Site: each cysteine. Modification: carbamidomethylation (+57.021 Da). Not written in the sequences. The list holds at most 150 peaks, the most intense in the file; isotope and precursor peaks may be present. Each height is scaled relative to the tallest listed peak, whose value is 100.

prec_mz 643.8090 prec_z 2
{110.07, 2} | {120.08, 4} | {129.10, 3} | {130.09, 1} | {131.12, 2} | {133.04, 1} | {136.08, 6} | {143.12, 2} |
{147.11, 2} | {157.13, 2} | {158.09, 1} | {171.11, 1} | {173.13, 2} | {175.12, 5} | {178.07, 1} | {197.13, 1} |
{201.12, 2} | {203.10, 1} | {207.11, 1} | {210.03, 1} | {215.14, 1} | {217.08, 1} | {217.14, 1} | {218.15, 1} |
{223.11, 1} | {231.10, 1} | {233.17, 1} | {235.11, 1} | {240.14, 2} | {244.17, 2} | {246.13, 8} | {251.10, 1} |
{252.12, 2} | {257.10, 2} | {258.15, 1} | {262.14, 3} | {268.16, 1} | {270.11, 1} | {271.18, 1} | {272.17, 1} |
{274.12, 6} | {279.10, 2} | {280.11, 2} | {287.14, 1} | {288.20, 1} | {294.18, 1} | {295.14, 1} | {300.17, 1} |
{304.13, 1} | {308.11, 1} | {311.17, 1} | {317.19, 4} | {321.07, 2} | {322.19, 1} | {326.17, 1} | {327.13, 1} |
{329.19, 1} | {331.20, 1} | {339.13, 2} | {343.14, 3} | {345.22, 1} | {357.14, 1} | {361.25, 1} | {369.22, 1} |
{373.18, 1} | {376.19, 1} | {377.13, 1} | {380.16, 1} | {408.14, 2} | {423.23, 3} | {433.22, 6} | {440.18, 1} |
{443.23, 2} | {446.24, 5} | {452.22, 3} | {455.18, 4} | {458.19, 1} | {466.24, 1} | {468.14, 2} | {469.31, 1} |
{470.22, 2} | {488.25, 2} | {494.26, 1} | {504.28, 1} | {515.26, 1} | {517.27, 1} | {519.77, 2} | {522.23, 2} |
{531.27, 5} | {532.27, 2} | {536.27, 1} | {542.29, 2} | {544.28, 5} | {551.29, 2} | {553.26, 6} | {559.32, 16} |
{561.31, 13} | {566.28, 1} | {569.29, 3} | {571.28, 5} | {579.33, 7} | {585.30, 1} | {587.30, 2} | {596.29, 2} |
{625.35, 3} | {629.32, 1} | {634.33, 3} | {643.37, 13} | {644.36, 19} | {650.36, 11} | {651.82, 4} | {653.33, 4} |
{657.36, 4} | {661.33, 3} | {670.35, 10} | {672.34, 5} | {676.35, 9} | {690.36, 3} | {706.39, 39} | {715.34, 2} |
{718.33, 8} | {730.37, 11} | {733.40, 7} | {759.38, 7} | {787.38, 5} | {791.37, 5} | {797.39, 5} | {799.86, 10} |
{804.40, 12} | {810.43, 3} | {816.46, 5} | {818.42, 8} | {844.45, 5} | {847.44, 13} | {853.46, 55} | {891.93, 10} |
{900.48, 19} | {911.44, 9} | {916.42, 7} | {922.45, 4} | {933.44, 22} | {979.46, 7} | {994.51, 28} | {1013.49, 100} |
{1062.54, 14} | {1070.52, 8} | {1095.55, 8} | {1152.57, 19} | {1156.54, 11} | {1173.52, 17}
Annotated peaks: 1013.49 -> y8, 853.46 -> y7, 706.39 -> y6, 1173.52 -> y9, 559.32 -> y5, 246.13 -> a2, 274.12 -> b2, 446.24 -> y4, 175.12 -> y1, 455.18 -> CFF internal, 120.08 -> F immonium, 317.19 -> y3, 542.29 -> y5-NH3, 468.14 -> CCF internal, 133.04 -> C(cam) immonium, 158.09 -> y1-NH3, 300.17 -> y3-NH3
Peptide candidates:
1) LCCFFLEAAR | 99%
Molecular formula: C57H87N15O15S2 | Calculated monoisotopic mass: 1285.5947 Da | Mass error: +6.8 ppm | Protein match: RAP domain-containing protein (BN1205_031130, B9QN87) | Position in protein: 871-880 | Protein's organism: Toxoplasma gondii | Measured neutral mass: 1285.603 Da

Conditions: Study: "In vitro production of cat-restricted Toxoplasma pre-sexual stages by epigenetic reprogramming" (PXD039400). The study's record names Homo sapiens and Toxoplasma gondii RH. The sample: strain: RH AP2XII-1 mAID / AP2XI-2 mAID; material: infected human foreskin fibroblast cells; genotype: AP2XII-1 and AP2XI-2 conditional double knockdown (auxin-inducible degron); treatment: indole-3-acetic acid (AP2 depletion); time: 48 h; medium: DMEM with 10% fetal bovine serum. The peptides come from proteins digested with trypsin. Measurements were performed with Q Exactive HF as the instrument.